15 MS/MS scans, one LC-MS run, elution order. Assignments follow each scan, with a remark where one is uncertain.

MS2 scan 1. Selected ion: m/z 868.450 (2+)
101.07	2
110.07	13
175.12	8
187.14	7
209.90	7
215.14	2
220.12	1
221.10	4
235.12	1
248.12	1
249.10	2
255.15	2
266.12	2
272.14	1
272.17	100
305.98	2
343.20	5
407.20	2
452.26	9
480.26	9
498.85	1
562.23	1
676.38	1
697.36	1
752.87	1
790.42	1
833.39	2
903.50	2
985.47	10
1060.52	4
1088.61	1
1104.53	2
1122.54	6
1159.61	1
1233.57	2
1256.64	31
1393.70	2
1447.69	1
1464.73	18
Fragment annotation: 101.07 (Q immonium); 110.07 (H immonium); 175.12 (y(1)); 187.14 (a(2)); 215.14 (b(2)); 235.12 (HP internal); 255.15 (y(2)-NH3); 266.12 (QH internal); 272.17 (y(2)); 343.20 (b(3)); 452.26 (b(8)(2+)); 480.26 (b(4)); 562.23 (K[+57.0215]TC[+57.0215]D internal); 676.38 (b(6)); 697.36 (y(11)(2+)); 752.87 (y(12)-NH3(2+)); 790.42 (b(7)); 833.39 (y(6)); 903.50 (b(8)); 1060.52 (y(8)); 1088.61 (b(9)); 1256.64 (y(10)); 1393.70 (y(11)); 1447.69 (b(12)-NH3); 1464.73 (b(12))
Call: TIQHPVNIK[+57.0215]TC[+57.0215]DPR, 70%; else other, 30%

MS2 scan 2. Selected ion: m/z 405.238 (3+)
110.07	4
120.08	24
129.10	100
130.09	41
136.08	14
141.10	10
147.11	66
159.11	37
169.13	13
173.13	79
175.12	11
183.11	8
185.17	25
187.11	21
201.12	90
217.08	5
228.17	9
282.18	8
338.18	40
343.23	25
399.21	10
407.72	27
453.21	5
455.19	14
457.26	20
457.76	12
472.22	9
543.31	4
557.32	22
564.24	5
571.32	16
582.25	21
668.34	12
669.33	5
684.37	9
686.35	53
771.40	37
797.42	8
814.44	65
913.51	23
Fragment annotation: 129.10 (y(1)-H2O); 130.09 (y(1)-NH3); 147.11 (y(1)); 159.11 (a(2)); 173.13 (SL-CO internal); 183.11 (SL-H2O internal); 187.11 (b(2)); 201.12 (SL internal); 228.17 (y(2)-H2O); 282.18 (b(3)-H2O); 343.23 (y(3)); 399.21 (y(7)-NH3(2+)); 407.72 (y(7)(2+)); 457.26 (y(8)(2+)); 472.22 (KDNN internal); 557.32 (y(10)(2+)); 571.32 (y(5)); 668.34 (y(6)-H2O); 686.35 (y(6)); 797.42 (y(7)-NH3); 814.44 (y(7)); 913.51 (y(8))
Call: VSLVKDNNPVK picked at isotope +1, 99%
Chemical formula: C53H93N15O17; Matched intensity: 74%; From protein: Tellurium resistance protein terD4 (terD4, Q187A9); Species: Clostridioides difficile

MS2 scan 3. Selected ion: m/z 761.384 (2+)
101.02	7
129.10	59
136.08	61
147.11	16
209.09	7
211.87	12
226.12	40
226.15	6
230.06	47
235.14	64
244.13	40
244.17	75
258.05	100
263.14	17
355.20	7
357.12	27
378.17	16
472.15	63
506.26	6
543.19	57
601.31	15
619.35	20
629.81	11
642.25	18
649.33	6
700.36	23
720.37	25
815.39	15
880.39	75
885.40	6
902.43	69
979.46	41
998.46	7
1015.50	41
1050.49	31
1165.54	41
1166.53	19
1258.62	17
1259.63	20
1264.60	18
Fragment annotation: 129.10 (y(1)-H2O); 136.08 (Y immonium); 147.11 (y(1)); 226.15 (y(2)-H2O); 235.14 (a(2)); 244.17 (y(2)); 263.14 (b(2)); 355.20 (y(3)-H2O); 378.17 (b(3)); 506.26 (b(4)); 619.35 (b(5)); 629.81 (y(11)(2+)); 700.36 (y(6)); 815.39 (y(7)); 885.40 (y(8)-NH3); 902.43 (y(8)); 1015.50 (y(9)); 1258.62 (y(11)); 1259.63 (y(11) isotope)
Call: YVDKLSDVNNEPK picked at isotope +1, 99%
Chemical formula: C66H105N17O24; Matched intensity: 44%; From protein: Ethanolamine corrinoid cobalamin adenosyltransferase (eutT, Q187M9); Species: Clostridioides difficile

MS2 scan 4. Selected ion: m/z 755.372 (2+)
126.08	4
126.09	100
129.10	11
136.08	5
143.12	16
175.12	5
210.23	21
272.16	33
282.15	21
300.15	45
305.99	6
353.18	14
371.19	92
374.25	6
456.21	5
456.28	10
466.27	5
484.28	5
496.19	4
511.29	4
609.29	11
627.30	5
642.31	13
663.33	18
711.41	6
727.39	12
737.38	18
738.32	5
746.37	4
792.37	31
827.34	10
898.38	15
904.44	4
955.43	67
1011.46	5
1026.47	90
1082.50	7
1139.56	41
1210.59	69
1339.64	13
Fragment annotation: 129.10 (y(1)-H2O); 136.08 (Y immonium); 143.12 (a(1)); 272.16 (a(2)); 282.15 (b(2)-H2O); 300.15 (b(2)); 353.18 (b(3)-H2O); 371.19 (b(3)); 374.25 (y(3)); 456.28 (a(4)); 466.27 (b(4)-H2O); 484.28 (b(4)); 663.33 (y(5)); 746.37 (parent-H2O(2+)); 792.37 (y(6)); 955.43 (y(7)); 1026.47 (y(8)); 1139.56 (y(9)); 1210.59 (y(10)); 1339.64 (y(11))
Call: [+42.0106]-KEALAYEC[+57.0215]EARK, 70%; else K[+42.0106]EALAYEC[+57.0215]EARK, 20%
From protein: Uncharacterized protein (CD630_15810, Q186D6); Species: Clostridioides difficile

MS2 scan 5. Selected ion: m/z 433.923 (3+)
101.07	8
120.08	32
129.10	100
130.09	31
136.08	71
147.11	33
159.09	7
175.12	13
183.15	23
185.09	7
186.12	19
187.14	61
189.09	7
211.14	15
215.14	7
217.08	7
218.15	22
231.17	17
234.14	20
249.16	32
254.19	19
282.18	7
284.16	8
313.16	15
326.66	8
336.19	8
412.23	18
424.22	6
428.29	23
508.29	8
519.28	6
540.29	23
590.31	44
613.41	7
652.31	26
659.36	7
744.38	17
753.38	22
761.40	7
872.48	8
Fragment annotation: 101.07 (Q immonium); 120.08 (F immonium); 129.10 (y(1)-H2O); 130.09 (y(1)-NH3); 147.11 (y(1)); 218.15 (y(2)); 282.18 (PIA internal); 313.16 (b(2)); 412.23 (b(3)); 428.29 (y(4)); 540.29 (b(4)); 613.41 (y(6)); 744.38 (b(6)); 872.48 (b(7))
Call: [+27.9949]-QRVQFGKPIAK, 85%; else other, 15%
Chemical formula: C59H98N18O15; Matched intensity: 42%; From protein: Acyl-CoA dehydrogenase, short-chain specific (acdB, Q188I5); Species: Clostridioides difficile

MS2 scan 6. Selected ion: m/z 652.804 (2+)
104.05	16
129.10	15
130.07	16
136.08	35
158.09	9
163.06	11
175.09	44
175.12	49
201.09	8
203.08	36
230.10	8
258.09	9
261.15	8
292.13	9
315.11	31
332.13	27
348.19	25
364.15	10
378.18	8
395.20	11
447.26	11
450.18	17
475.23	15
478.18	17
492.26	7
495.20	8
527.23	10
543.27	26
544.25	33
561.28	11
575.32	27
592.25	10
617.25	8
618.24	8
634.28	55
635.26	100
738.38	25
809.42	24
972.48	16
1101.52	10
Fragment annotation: 104.05 (M immonium); 129.10 (y(1)-H2O); 136.08 (Y immonium); 175.09 (a(2)); 203.08 (b(2)); 261.15 (y(2)); 292.13 (AYG internal); 332.13 (b(3)); 348.19 (y(3)); 364.15 (AEY internal); 447.26 (y(4)); 575.32 (y(6)); 738.38 (y(7)); 809.42 (y(8)); 972.48 (y(9)); 1101.52 (y(10))
Call: MAEYAYGAVSNK picked at isotope +1, 99%
Chemical formula: C57H86N14O19S; Matched intensity: 41%; From protein: Ferredoxin (CD630_02950, Q18D37); Species: Clostridioides difficile

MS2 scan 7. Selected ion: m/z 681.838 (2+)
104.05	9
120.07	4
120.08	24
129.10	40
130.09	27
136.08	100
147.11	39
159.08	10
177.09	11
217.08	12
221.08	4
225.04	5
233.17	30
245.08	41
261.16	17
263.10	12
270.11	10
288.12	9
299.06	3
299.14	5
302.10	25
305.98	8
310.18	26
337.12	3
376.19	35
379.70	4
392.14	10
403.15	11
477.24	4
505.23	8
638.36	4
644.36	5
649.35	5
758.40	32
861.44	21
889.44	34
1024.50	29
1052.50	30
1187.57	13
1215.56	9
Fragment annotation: 104.05 (M immonium); 129.10 (y(1)-H2O); 130.09 (y(1)-NH3); 136.08 (Y immonium); 147.11 (y(1)); 310.18 (y(2)); 379.70 (b(6)(2+)); 644.36 (b(5)); 758.40 (b(6)); 861.44 (a(7)); 889.44 (b(7)); 1024.50 (a(8)); 1052.50 (b(8)); 1187.57 (a(9)); 1215.56 (b(9))
Call: RPLNYNMYYK picked at isotope +1, 99%
Chemical formula: C63H92N16O16S; Matched intensity: 57%; From protein: Multifunctional fusion protein (msrAB, Q185V3); Species: Clostridioides difficile

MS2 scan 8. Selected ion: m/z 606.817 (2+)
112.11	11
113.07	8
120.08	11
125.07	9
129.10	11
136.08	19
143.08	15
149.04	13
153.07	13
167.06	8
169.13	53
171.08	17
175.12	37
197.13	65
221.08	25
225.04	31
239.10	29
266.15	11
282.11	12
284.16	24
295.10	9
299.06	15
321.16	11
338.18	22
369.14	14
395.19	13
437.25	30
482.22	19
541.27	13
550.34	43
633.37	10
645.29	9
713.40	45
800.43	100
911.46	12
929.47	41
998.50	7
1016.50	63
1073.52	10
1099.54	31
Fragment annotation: 112.11 (a(1)); 136.08 (Y immonium); 169.13 (a(2)); 175.12 (y(1)); 197.13 (b(2)); 266.15 (b(3)-H2O); 284.16 (b(3)); 321.16 (y(2)-NH3); 338.18 (y(2)); 395.19 (b(4)-H2O); 437.25 (y(3)); 482.22 (b(5)-H2O); 550.34 (y(4)); 645.29 (b(6)-H2O); 713.40 (y(5)); 800.43 (y(6)); 911.46 (y(7)-H2O); 929.47 (y(7)); 998.50 (y(8)-H2O); 1016.50 (y(8)); 1073.52 (y(9))
Call: [+26.0157]-LGSESYIVYR, 90%
Matched intensity: 69%; From protein: Glutamate synthase (aspB1, Q18C58); Species: Clostridioides difficile

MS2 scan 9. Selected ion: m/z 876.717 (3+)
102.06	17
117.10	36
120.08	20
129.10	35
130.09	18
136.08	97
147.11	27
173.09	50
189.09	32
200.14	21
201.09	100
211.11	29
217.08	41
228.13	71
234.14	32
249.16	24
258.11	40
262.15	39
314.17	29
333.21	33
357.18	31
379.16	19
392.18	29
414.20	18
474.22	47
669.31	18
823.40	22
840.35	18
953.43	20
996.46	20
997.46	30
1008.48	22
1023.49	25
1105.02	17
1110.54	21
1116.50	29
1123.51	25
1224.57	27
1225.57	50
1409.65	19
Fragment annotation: 102.06 (E immonium); 120.08 (F immonium); 129.10 (y(1)-H2O); 130.09 (y(1)-NH3); 136.08 (Y immonium); 147.11 (y(1)); 189.09 (y(3)(2+)); 200.14 (a(2)); 211.11 (b(2)-NH3); 228.13 (b(2)); 357.18 (b(3)); 392.18 (YLD internal); 474.22 (y(4)); 840.35 (y(7)); 953.43 (y(8)); 1116.50 (y(9))
Call: VQETSFAC[+57.0215]VDM[+15.9949]NLYLDNHPDDK picked at isotope +1, 85%; else other, 15%
Chemical formula: C111H167N29O41S2; Matched intensity: 42%; From protein: Spore coat peptide assembly protein CotJB 2 (cotJB2, Q181Y6); Species: Clostridioides difficile

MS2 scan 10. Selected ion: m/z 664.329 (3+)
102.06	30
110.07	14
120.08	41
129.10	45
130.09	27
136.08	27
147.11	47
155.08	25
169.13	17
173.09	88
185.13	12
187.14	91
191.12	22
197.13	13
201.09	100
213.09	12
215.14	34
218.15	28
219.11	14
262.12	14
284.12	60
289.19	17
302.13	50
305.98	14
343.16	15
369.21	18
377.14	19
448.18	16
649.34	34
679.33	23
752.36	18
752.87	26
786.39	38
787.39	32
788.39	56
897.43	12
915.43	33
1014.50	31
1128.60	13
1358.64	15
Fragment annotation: 102.06 (E immonium); 110.07 (H immonium); 120.08 (F immonium); 129.10 (y(1)-H2O); 130.09 (y(1)-NH3); 147.11 (y(1)); 173.09 (a(2)); 185.13 (IA internal); 187.14 (TI-CO internal); 191.12 (AF-CO internal); 197.13 (TI-H2O internal); 201.09 (b(2)); 215.14 (TI internal); 218.15 (y(2)); 219.11 (AF internal); 284.12 (b(3)-H2O); 289.19 (y(3)); 302.13 (b(3)); 649.34 (y(7)); 679.33 (y(13)(2+)); 752.87 (y(14)(2+)); 786.39 (y(8)); 788.39 (y(15)(2+)); 897.43 (y(9)-H2O); 915.43 (y(9)); 1014.50 (y(10))
Call: AETIAFN[+0.9840]DLVEHGTMAAAK picked at isotope +1, 80%; else AETIAFNDLVEHGTMAAAK picked at isotope +2, 5%
From protein: Ribosome-binding ATPase YchF (ychF, Q182Z7); Species: Clostridioides difficile

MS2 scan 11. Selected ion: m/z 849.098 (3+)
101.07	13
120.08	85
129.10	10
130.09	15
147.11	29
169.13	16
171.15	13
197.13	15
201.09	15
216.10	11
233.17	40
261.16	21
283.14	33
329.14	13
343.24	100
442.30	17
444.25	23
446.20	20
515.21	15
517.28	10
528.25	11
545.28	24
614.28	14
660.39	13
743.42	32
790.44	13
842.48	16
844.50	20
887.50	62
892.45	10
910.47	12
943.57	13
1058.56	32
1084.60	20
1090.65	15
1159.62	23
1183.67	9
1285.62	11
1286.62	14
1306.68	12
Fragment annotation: 101.07 (Q immonium); 120.08 (F immonium); 129.10 (y(1)-H2O); 130.09 (y(1)-NH3); 147.11 (y(1)); 169.13 (VP-CO internal); 197.13 (VP internal); 201.09 (AE internal); 216.10 (SQ internal); 233.17 (a(2)); 261.16 (b(2)); 283.14 (PGQ internal); 329.14 (AEQ internal); 343.24 (y(3)); 442.30 (y(4)); 444.25 (y(8)(2+)); 446.20 (PGQY internal); 545.28 (b(5)-H2O); 790.44 (y(7)); 887.50 (y(8)); 892.45 (b(8)-H2O); 910.47 (b(8)); 1058.56 (y(10)); 1159.62 (y(11)); 1306.68 (y(12))
Call: FLSQSFTVAEQFTGNPGQYVPVK picked at isotope +1, 90%
Chemical formula: C118H174N28O35; Matched intensity: 74%; From protein: ATP synthase subunit beta (atpD, Q180W5); Species: Clostridioides difficile

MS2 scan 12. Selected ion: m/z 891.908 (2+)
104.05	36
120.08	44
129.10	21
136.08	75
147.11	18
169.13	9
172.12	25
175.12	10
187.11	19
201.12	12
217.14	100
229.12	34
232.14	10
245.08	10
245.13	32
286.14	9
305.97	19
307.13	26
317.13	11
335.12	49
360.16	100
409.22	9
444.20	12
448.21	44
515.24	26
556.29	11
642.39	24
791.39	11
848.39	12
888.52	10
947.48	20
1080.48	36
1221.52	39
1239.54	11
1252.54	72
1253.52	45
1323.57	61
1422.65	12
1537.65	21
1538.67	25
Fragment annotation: 104.05 (M immonium); 120.08 (F immonium); 136.08 (Y immonium); 175.12 (y(1)); 201.12 (ID-CO internal); 217.14 (a(2)); 229.12 (ID internal); 245.13 (b(2)); 286.14 (DVA internal); 360.16 (b(3)); 409.22 (y(3)); 556.29 (y(4)); 848.39 (y(6)); 1080.48 (y(8)); 1252.54 (y(10)); 1323.57 (y(11)); 1422.65 (y(12)); 1537.65 (y(13)); 1538.67 (y(13) isotope)
Call: MIDVAGDTMYEFFSR picked at isotope +1, 90%
Chemical formula: C79H116N18O25S2; Matched intensity: 61%; From protein: Hydrolase, NUDIX family (CD630_07900, Q189Y6); Species: Clostridioides difficile

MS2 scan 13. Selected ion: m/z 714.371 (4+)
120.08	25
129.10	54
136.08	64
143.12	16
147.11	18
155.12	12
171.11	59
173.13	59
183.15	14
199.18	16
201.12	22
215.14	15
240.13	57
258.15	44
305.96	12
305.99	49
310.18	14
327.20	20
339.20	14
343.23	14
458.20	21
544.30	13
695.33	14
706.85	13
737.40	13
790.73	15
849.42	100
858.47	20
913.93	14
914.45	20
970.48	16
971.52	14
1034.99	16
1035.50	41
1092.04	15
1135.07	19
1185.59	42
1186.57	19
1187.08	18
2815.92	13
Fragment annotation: 129.10 (y(1)-H2O); 136.08 (Y immonium); 143.12 (a(2)); 147.11 (y(1)); 171.11 (b(2)); 173.13 (SI-CO internal); 201.12 (SI internal); 215.14 (IT internal); 240.13 (b(3)-H2O); 258.15 (b(3)); 310.18 (y(2)); 327.20 (PTK internal); 790.73 (y(19)(3+)); 849.42 (y(13)(2+)); 913.93 (y(14)(2+)); 970.48 (y(15)(2+)); 1034.99 (y(16)(2+)); 1135.07 (y(18)(2+)); 1185.59 (y(19)(2+))
Call: IGSIITSLELEPTKRPENEYC[+57.0215]LYK picked at isotope +1, 90%
Chemical formula: C127H205N31O41S; Matched intensity: 63%; From protein: Iron-sulfur cluster-binding protein (CD630_33250, Q180H0); Species: Clostridioides difficile

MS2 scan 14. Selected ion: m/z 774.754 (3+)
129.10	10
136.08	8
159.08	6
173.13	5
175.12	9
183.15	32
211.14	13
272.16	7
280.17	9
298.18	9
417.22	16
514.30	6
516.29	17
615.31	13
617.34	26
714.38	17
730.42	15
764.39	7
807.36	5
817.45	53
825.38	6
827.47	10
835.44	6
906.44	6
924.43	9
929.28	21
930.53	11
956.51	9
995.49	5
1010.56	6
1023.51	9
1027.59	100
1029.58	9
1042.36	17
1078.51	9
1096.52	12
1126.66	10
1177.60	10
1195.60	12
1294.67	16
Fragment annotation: 159.08 (b(2)); 175.12 (y(1)); 183.15 (LP-CO internal); 211.14 (LP internal); 272.16 (b(3)); 280.17 (PIS-H2O internal); 298.18 (PIS internal); 417.22 (y(4)); 514.30 (y(10)(2+)); 516.29 (y(5)); 617.34 (y(6)); 730.42 (y(7)); 817.45 (y(8)); 835.44 (b(8)); 930.53 (y(9)); 995.49 (b(9)); 1010.56 (y(10)-NH3); 1027.59 (y(10)); 1078.51 (b(10)-H2O); 1096.52 (b(10)); 1126.66 (y(11)); 1177.60 (b(11)-H2O); 1195.60 (b(11)); 1294.67 (b(12))
Call: TGLPVVHMC[+57.0215]TVVPISLTVGANR picked at isotope +1, 99%
Chemical formula: C101H173N29O29S2; Matched intensity: 72%; From protein: Glycine reductase complex component B gamma subunit (Selenocysteine) (grdB, Q185M3); Species: Clostridioides difficile

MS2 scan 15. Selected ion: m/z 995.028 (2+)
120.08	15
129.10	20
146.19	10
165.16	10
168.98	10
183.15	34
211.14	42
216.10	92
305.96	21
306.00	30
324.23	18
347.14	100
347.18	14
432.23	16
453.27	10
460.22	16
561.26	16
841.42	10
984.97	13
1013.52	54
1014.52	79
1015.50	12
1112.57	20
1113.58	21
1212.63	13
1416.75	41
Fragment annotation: 120.08 (F immonium); 129.10 (y(1)-H2O); 183.15 (PI-CO internal); 211.14 (PI internal); 216.10 (b(2)); 324.23 (PII internal); 347.14 (b(3)); 432.23 (a(4)); 460.22 (b(4)); 1014.52 (y(9)); 1113.58 (y(10)); 1212.63 (y(11)); 1416.75 (y(13))
Call: TNMLIGFVVPIIEDN[+0.9840]GQK, 70%; else TNMLIGFVVPIIEDNGQK picked at isotope +1, 15%; else TNMLIGFVVPIIEDNGQ[+0.9840]K, 5%
From protein: Modulator of DNA gyrase, peptidase U62 (CD630_28660, Q183U8); Species: Clostridioides difficile

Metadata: The material is from Clostridioides difficile 630. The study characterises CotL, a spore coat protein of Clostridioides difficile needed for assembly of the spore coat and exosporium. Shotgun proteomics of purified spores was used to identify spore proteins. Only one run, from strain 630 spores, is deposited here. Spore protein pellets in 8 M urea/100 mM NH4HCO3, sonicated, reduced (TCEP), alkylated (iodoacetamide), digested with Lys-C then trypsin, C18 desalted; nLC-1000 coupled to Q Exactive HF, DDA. Sample conditions: strain: 630; material: spores; extract: total spore proteins, urea 8 M. Proteins were cut into peptides with trypsin. Acquisition: HCD on Q Exactive HF.